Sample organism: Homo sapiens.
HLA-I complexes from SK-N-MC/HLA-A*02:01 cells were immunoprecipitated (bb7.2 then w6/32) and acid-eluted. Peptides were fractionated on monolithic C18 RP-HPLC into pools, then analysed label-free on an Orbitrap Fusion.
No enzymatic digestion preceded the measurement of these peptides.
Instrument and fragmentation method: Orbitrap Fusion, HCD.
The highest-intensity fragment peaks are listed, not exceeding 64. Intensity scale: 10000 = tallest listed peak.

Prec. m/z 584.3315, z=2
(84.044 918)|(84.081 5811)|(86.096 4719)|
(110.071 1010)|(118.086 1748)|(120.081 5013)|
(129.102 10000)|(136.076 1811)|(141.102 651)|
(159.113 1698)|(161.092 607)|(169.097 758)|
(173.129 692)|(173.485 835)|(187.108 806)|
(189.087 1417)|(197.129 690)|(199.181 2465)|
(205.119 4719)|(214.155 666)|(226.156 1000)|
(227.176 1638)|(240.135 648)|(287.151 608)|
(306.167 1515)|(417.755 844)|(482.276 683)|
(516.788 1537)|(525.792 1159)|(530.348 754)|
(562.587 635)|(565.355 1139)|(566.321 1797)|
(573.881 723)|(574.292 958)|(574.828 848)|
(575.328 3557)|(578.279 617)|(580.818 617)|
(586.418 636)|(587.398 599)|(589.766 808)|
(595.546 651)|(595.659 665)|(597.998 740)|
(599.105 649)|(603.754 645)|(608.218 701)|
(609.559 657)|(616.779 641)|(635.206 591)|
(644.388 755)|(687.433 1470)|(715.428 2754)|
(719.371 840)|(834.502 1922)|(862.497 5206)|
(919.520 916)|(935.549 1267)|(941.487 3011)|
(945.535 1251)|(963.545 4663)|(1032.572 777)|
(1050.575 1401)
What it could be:
#1 LLFRNAFTSV: 0.99
Modifications: none | Theoretical neutral mass: 1166.6448 Da | Species: Homo sapiens | Observed mass: 1166.648 Da | Residues the ladder does not order: F3-R4
Identified fragments:
- 118.09: y1
- 205.12: y2
- 306.17: y3
- 941.49: y8
- 227.18: b2
- 530.35: b4
- 644.39: b5
- 715.43: b6
- 862.50: b7
- 963.55: b8
- 482.28: b8 2+
- 1050.58: b9
- 525.79: b9 2+
- 187.11: y2-H2O
- 945.54: b8-H2O
- 1032.57: b9-H2O
- 516.79: b9-H2O 2+
- 199.18: a2
- 687.43: a6
- 834.50: a7
- 935.55: a8
- 575.33: p-H2O 2+
- 161.09: internal TS-CO
- 189.09: internal TS
- 86.10: imm. L/I
- 120.08: imm. F